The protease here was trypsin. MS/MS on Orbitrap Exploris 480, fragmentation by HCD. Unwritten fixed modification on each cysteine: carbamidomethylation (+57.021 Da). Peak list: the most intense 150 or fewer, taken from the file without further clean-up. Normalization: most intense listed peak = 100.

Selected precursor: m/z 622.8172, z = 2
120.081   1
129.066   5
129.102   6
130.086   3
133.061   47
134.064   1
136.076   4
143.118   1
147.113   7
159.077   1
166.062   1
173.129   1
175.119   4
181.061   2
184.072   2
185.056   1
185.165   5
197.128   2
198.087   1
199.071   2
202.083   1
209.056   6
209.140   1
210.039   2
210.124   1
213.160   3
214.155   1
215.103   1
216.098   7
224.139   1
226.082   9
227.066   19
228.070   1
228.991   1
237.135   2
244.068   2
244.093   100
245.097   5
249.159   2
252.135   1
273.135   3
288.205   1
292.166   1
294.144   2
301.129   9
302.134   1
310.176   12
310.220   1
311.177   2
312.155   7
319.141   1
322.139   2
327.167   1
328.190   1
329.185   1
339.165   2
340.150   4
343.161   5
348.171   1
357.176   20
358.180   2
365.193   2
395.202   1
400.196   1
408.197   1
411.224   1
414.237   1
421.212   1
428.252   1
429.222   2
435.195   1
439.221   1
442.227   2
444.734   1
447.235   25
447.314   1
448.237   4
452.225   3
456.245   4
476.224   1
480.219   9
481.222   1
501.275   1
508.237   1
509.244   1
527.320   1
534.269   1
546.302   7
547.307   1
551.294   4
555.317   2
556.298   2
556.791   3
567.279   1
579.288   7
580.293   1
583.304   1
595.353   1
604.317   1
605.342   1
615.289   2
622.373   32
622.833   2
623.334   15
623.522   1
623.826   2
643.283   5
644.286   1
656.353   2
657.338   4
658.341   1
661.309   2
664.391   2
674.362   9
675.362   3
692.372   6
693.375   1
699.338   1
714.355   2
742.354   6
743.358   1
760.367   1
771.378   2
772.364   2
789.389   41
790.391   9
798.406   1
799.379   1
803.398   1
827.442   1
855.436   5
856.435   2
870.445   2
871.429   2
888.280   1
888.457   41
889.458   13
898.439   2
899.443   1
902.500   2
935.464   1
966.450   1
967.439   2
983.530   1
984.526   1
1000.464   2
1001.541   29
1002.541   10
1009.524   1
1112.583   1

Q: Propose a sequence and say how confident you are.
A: DQLVDQVHYK
Probability: 99%

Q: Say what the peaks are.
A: 129.102 is y(1)-18, 130.086 is y(1)-17, 136.076 is Imm-Y, 147.113 is y(1), 185.165 is int(LV-28), 209.140 is int(VH-28), 213.160 is int(LV), 215.103 is int(VD), 216.098 is a(2), 226.082 is b(2)-18, 227.066 is b(2)-17, 228.070 is b(2)-17+i, 237.135 is int(VH), 244.093 is b(2), 245.097 is b(2)+i, 273.135 is int(HY-28), 292.166 is y(2)-18, 301.129 is int(HY), 302.134 is int(HY)+i, 310.176 is y(2), 311.177 is y(2)+i, 329.185 is a(3), 339.165 is b(3)-18, 340.150 is b(3)-17, 343.161 is int(VDQ), 357.176 is b(3), 358.180 is b(3)+i, 365.193 is int(QVH), 395.202 is y(6)^2, 400.196 is int(VHY), 428.252 is a(4), 429.222 is y(3)-18, 439.221 is b(4)-17, 442.227 is int(VDQV), 444.734 is y(7)^2, 447.235 is y(3), 448.237 is y(3)+i, 456.245 is b(4), 480.219 is int(DQVH), 481.222 is int(DQVH)+i, 501.275 is y(8)^2, 546.302 is y(4), 547.307 is y(4)+i, 556.298 is y(9)-18^2, 556.791 is y(9)-17^2, 657.338 is y(5)-17, 658.341 is y(5)-17+i, 674.362 is y(5), 675.362 is y(5)+i, 771.378 is y(6)-18, 772.364 is y(6)-17, 789.389 is y(6), 790.391 is y(6)+i, 798.406 is b(7), 870.445 is y(7)-18, 871.429 is y(7)-17, 888.457 is y(7), 889.458 is y(7)+i, 935.464 is b(8), 983.530 is y(8)-18, 984.526 is y(8)-18+i, 1001.541 is y(8), 1002.541 is y(8)+i, 1112.583 is y(9)-17

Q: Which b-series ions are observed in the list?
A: b2, b3, b4, b7 and b8.

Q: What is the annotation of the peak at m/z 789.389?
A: m/z 789.389: y(6), the last 6 residues (DQVHYK), charge 1+.